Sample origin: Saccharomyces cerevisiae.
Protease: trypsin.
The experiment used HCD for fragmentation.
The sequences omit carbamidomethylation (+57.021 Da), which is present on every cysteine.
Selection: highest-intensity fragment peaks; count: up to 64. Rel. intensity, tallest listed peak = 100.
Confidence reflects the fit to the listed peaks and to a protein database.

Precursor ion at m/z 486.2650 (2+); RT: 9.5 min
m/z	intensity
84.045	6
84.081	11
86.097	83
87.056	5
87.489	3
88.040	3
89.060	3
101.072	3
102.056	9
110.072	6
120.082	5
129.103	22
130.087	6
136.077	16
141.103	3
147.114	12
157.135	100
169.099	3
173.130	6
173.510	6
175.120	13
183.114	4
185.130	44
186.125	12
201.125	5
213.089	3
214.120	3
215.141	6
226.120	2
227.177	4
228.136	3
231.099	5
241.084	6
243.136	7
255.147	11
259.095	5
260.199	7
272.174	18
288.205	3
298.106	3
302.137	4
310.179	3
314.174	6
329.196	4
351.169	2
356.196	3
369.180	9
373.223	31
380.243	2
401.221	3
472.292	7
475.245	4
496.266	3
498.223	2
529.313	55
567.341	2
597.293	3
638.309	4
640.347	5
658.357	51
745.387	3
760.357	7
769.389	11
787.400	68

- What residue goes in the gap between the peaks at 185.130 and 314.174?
  The spacing comes out at 129.044. That corresponds to glutamate (E), residue mass 129.043.

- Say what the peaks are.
  175.120 (y1), 272.174 (y2), 373.223 (y3), 472.292 (y4), 529.313 (y5), 658.357 (y6), 787.400 (y7), 185.130 (b2), 314.174 (b3), 255.147 (y2-NH3), 356.196 (y3-NH3), 228.136 (y4-NH3++), 640.347 (y6-H2O), 769.389 (y7-H2O), 157.135 (a2), 173.130 (internal-VT-CO), 183.114 (internal-VT-H2O), 201.125 (internal-VT), 215.141 (internal-LE-CO), 231.099 (internal-EE-CO), 241.084 (internal-EE-H2O), 243.136 (internal-LE), 259.095 (internal-EE), 84.045 (imm E-H2O), 86.097 (imm L/I), 102.056 (imm E)

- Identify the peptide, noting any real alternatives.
  ALEEGVTPR
P(correct): 0.99
Other candidates: none in contention